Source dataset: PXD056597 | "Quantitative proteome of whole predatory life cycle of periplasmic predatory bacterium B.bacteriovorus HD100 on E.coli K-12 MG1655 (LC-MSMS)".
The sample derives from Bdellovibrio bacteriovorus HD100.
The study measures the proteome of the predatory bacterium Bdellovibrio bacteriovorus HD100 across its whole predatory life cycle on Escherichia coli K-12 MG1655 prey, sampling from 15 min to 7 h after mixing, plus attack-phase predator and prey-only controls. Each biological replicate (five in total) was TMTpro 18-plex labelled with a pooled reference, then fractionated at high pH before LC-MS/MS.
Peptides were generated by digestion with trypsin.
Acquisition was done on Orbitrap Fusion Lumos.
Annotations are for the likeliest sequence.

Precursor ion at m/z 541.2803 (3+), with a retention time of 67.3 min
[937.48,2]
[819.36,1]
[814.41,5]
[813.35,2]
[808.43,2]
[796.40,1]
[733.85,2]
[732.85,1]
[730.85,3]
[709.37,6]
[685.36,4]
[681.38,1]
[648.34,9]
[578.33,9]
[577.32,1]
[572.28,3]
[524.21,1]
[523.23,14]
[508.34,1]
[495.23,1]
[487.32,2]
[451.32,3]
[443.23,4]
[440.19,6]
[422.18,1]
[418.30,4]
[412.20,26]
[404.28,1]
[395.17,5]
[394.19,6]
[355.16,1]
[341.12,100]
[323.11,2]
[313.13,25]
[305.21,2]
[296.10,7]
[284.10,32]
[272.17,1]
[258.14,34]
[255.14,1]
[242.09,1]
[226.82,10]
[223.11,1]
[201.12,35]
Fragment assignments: y(2) = 272.17, y(4) = 443.23, y(5) = 572.28, y(6) = 685.36, y(7) = 814.41, b(1) = 418.30, b(2) = 578.33, b(3) = 709.37, b(4) = 808.43, b(5) = 937.48, y(2)-NH3 = 255.14, y(7)-H2O = 796.40, a(3) = 681.38, intact tag = 305.21
Proposed peptide: [TMTpro]-LC[Carbamidomethyl]MVEIEGNPR
ID confidence: 90%
Modifications: a TMTpro tag on the N-terminus and carbamidomethylation on C2 | Elemental formula: C62[13C]7H117N17[15N]2O21S2 | Precursor mass error: -6.0 ppm | Matched intensity: 12% | Order taken from the database: G8-N9, P10-R11